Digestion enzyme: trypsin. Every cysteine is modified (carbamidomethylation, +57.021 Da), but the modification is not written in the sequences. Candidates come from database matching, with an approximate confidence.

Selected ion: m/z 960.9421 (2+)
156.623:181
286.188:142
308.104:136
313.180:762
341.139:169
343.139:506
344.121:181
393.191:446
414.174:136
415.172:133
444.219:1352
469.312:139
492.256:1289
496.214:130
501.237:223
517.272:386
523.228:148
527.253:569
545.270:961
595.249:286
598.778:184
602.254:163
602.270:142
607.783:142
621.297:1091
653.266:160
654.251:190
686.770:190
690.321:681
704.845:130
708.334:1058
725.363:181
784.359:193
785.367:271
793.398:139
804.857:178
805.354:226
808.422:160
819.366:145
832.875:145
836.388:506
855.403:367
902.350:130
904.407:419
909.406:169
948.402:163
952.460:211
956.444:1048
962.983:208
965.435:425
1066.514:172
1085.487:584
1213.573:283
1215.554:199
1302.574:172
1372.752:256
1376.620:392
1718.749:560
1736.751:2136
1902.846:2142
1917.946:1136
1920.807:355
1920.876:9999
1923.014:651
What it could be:
#1 LAQMTYQETAYEVMSR (confidence 0.99)
Formula: C82H129N21O28S2; Monoisotopic mass: 1919.8757 Da; Mass error: -3.2 ppm; Intensity explained: 70%; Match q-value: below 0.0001; Residues whose order the peaks leave open: M14-R16
Annotation:
y3: 393.191
y4: 492.256
y5: 621.297
y6: 784.359
y7: 855.403
y8: 956.444
y9: 1085.487
y11: 1376.620
y13++: 804.857
y14: 1736.751
y15++: 904.407
b3: 313.180
b4: 444.219
b5: 545.270
b6: 708.334
b7: 836.388
b8: 965.435
y14-H2O: 1718.749
b5-H2O: 527.253
b6-H2O: 690.321
b7-NH3: 819.366
b8-NH3: 948.402
p: 1920.876
y13++ isotope: 805.354